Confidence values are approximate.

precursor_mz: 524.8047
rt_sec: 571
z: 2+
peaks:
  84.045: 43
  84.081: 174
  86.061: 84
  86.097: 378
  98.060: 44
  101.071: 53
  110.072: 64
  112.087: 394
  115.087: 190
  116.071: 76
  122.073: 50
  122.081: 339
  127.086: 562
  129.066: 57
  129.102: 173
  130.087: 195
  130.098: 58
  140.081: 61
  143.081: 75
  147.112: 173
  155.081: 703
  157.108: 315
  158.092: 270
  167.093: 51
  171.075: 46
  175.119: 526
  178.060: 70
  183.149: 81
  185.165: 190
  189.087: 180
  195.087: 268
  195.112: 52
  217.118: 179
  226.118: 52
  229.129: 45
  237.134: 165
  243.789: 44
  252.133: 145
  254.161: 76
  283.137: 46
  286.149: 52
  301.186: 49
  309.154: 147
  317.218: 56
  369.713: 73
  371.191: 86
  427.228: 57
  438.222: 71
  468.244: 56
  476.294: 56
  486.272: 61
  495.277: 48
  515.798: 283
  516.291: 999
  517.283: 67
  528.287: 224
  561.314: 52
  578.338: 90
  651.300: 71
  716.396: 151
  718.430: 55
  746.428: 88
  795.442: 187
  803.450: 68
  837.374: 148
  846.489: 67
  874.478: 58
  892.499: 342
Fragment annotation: y1 175.119, y6 528.287, y8++ 369.713, y9 795.442, y10 892.499, b2 254.161, b6 578.338, b8 746.428, b9 803.450, b10 874.478, y1-H2O 157.108, y1-NH3 158.092, y2-NH3 229.129, y3-NH3 286.149, b2-NH3 237.134, b6-NH3 561.314, a8 718.430, a10 846.489, parent-H2O++ 515.798, parent-NH3++ 516.291, internal GPA 226.118, internal PGP 252.133, internal GPAG 283.137, imm(L/I) 86.097, imm(R-NH3) 112.087
Ranking:
1) RPGPIGPAGAR (confidence 0.99)
Mods: none; Theoretical neutral mass: 1047.5938 Da; Share of listed intensity explained: 48%; Bond coverage: 8 of 10; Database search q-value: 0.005; From protein: Collagen alpha-2(I) chain (COL1A2, P08123); Location: 476-486; Species: Homo sapiens; Precursor neutral mass: 1047.595 Da; Specificity: one end was not made by the enzyme

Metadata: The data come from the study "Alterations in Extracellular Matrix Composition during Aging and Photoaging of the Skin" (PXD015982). The origin of the sample is Homo sapiens. Recorded for this sample: material: skin, hip; extract: insoluble ECM fraction (CNBr digest). Proteolysis was carried out with trypsin. Instrument | LTQ Orbitrap Velos.